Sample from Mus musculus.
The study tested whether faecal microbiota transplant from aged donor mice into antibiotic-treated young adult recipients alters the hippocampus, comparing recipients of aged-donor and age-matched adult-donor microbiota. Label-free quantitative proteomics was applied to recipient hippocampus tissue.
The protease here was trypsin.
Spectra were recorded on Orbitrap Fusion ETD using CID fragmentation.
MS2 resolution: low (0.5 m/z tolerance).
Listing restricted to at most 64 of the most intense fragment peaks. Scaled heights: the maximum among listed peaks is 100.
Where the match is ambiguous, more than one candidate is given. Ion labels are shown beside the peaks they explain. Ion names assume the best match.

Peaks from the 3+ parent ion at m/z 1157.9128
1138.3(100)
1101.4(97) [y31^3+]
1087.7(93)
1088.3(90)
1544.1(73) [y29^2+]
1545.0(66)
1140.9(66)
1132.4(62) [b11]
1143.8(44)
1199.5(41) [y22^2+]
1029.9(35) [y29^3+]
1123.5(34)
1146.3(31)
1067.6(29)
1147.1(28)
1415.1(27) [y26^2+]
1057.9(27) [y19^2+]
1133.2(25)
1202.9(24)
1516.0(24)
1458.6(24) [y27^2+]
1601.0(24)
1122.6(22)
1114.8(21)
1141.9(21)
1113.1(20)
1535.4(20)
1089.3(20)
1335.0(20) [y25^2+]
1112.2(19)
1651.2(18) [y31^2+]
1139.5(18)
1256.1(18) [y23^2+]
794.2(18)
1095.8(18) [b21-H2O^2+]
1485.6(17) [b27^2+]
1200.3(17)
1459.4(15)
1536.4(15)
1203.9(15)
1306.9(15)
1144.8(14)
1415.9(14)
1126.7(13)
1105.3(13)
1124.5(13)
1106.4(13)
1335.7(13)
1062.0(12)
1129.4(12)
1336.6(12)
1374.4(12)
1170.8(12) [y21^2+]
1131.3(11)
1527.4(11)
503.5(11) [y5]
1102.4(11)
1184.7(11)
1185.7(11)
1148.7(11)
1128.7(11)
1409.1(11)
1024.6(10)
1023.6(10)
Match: (+43.01)-QTIGNSC(+57.02)GTIGLIHAVANNQDKLEFEDGSVLK
ID confidence: tentative
Alternatives: none in contention
Neutral mass: 3470.717 Da